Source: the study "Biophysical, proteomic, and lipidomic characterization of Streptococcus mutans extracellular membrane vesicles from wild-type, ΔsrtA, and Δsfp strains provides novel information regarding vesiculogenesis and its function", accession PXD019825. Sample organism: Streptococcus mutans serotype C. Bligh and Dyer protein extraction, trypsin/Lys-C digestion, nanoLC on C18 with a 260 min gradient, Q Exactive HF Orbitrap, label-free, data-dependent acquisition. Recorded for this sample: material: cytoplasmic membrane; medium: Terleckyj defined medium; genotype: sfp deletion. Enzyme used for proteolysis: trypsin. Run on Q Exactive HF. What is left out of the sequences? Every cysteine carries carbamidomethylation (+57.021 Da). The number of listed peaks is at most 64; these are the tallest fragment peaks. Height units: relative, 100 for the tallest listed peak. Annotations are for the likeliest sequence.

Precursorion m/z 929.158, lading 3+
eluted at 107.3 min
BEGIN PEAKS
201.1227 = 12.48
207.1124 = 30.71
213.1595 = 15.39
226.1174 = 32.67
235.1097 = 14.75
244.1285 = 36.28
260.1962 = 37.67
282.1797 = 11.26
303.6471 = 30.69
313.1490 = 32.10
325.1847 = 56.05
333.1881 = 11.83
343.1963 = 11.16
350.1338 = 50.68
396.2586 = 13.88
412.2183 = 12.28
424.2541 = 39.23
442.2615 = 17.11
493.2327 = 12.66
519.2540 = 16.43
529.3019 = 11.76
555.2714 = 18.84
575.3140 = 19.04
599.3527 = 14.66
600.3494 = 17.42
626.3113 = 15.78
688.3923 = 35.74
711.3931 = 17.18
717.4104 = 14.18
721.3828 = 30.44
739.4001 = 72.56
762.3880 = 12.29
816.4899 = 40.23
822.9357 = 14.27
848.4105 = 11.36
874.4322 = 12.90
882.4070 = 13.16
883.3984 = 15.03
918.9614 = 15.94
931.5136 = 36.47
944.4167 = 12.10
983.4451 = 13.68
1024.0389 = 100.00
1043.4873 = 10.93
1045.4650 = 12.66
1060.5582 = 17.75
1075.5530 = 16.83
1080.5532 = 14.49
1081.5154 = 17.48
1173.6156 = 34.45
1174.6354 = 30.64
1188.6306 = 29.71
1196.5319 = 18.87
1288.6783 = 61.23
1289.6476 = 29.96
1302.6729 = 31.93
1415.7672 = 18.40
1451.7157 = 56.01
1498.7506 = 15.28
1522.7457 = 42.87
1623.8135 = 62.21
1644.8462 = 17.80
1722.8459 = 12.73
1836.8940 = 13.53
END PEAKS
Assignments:
m/z 333.1881: y3
m/z 575.3140: y5
m/z 688.3923: y6
m/z 816.4899: y7
m/z 931.5136: y8
m/z 1060.5582: y9
m/z 1288.6783: y11
m/z 1451.7157: y12
m/z 1522.7457: y13
m/z 1623.8135: y14
m/z 918.9614: y16^2
m/z 1024.0389: y18^2
m/z 555.2714: b5
m/z 626.3113: b6
m/z 739.4001: b7
m/z 721.3828: b7-H2O
m/z 282.1797: internal-ALP
m/z 325.1847: internal-PIN
m/z 343.1963: internal-VDK
m/z 350.1338: internal-AYD
m/z 424.2541: internal-PINV
Plausible peptides:
- (-17.03)-QVDKTALPINVTAYDLEDKLEITGR: high, 99%
Share of listed intensity explained: 50%; Cleavages seen: 14 of 24; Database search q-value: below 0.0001; From protein: RIP metalloprotease (IGS65_009450, A0AAX1K2A9); Location: 103-127; Organism: Streptococcus mutans; Measured neutral mass: 2784.452 Da; Order taken from the database: Q1-T5, P8-I9, N10-V11, D15-L16, E21-I22, T23-R25